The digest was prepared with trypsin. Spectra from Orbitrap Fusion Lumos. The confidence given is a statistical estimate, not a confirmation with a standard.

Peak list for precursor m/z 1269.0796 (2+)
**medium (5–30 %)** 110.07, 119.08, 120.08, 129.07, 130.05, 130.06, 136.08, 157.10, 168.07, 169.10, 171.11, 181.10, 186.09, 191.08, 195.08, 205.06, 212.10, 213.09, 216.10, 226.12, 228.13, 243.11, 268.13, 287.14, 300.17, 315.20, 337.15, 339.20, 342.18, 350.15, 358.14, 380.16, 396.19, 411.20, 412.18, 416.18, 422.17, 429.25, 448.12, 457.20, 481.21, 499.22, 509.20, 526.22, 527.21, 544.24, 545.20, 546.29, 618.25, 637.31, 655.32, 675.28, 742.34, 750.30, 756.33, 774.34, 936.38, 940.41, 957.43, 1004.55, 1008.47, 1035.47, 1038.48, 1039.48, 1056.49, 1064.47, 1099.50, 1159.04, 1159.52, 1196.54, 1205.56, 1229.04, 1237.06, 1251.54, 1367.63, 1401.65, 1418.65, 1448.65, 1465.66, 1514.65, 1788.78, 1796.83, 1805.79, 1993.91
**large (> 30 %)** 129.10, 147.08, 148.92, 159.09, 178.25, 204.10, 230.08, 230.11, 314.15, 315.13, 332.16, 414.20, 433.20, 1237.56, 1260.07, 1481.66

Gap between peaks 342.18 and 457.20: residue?
The distance between the peaks is 115.02, which fits the residue mass of aspartate (D), 115.03.

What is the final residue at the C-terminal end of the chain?
Glutamine [Q].

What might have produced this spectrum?
VGANDSPTSQVDNDNKYWITQGQ (confidence 0.99)

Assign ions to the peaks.
129.07 = y1-H2O, 129.10 = a2, 130.05 = y1-NH3, 136.08 = immonium Y, 147.08 = y1, 157.10 = b2, 159.09 = immonium W, 186.09 = y2-H2O, 204.10 = y2, 228.13 = b3, 243.11 = internal GAN, 287.14 = internal TQG, 314.15 = y3-H2O, 315.13 = y3-NH3, 332.16 = y3, 342.18 = b4, 358.14 = internal GAND, 414.20 = internal PTSQ, 416.18 = y4-NH3, 433.20 = y4, 457.20 = b5, 526.22 = b6-H2O, 527.21 = b6-NH3, 544.24 = b6, 546.29 = y5, 742.34 = b8, 957.43 = b10, 1038.48 = b11-H2O, 1039.48 = b11-NH3, 1056.49 = b11, 1260.07 = parent-H2O²⁺, 1481.66 = y12, 1788.78 = b17-NH3, 1805.79 = b17, 1993.91 = y17

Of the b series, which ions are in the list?
b2, b3, b4, b5, b6, b8, b10, b11 and b17.

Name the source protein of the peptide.
Cell envelope biogenesis protein OmpA (CLI71_03595, A0A2A6EGI4), residues 95 to 117.

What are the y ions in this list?
y1, y2, y3, y4, y5, y12 and y17.